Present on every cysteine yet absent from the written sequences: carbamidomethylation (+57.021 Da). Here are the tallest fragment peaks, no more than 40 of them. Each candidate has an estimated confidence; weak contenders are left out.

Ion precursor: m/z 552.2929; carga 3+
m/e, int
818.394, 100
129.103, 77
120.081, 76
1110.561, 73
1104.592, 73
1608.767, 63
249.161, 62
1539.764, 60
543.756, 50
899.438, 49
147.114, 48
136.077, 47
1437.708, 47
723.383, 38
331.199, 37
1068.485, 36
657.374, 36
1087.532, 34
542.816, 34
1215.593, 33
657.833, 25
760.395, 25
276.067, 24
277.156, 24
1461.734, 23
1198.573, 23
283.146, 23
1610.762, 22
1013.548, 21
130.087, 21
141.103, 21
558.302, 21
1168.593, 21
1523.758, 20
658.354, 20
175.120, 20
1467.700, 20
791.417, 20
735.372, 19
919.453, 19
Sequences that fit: unknown
Neutral mass: 1653.857 Da

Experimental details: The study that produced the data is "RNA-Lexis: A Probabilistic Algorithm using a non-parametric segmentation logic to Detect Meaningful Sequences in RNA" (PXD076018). The specimen is from Homo sapiens. Digested with trypsin. Source instrument: Orbitrap Exploris 480. Charge deconvolution was applied to those fragments whose charge was readable.